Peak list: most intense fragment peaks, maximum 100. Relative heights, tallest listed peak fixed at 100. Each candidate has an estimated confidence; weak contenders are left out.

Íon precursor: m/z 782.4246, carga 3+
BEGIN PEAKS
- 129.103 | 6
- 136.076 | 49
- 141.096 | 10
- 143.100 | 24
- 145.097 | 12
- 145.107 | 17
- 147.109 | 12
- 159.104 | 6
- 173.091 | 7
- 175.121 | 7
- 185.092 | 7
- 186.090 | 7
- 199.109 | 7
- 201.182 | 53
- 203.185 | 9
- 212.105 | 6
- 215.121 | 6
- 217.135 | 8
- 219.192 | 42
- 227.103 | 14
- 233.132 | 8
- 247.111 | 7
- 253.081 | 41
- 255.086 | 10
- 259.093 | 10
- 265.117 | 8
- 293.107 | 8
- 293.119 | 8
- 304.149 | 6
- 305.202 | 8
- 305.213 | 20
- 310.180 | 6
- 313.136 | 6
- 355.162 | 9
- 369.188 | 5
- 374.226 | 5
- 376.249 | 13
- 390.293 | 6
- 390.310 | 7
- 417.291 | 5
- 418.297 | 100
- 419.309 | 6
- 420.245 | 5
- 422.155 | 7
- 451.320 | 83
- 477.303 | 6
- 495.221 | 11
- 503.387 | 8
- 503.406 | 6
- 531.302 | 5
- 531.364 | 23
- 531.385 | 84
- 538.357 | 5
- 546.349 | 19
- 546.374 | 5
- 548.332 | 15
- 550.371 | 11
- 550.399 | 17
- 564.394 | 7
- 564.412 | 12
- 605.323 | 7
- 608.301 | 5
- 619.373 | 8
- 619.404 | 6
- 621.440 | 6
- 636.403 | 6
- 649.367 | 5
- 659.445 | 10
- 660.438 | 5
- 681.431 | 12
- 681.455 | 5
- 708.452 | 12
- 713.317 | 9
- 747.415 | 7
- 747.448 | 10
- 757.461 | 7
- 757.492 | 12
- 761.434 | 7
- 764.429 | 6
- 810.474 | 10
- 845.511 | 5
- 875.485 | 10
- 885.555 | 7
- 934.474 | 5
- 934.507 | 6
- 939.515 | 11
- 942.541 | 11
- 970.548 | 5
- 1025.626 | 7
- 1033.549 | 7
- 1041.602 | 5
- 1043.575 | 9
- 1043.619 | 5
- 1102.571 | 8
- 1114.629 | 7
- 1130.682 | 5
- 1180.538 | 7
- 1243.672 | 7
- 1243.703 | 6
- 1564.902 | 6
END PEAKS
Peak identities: y1 (451.320), y3 (681.431), y4 (810.474), y5 (939.515), y6 (1102.571), b1 (418.297), b2 (531.385), b4 (757.461), b6 (942.541), b7 (1043.619), b8 (1114.629), b9 (1243.672), a2 (503.387), int PEQ (355.162), int EYE (422.155), imm(Y) (136.076), whole tag (305.213)
Peptide call: [iTRAQ8plex]-LLPEQGTAEYEEMVK[iTRAQ8plex]
Estimated confidence: almost certain
Alternatives: none found
Mods: an iTRAQ 8-plex tag on the N-terminus and an iTRAQ 8-plex tag on K15
Elemental formula: C90[13C]14H169N23[15N]2O33S
Calculated monoisotopic mass: 2344.2446 Da
Error: +3.2 ppm
Bonds covered: 11 of 14
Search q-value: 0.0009
Neutral mass: 2344.252 Da

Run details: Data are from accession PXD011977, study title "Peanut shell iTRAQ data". Sample organism: Arachis hypogaea. Recorded for this sample: run type: fraction series; material: shell; extract: high-pH reversed-phase peptide fraction; itraq channels: mixed treatment conditions. Protease: trypsin. Which instrument? TripleTOF 5600.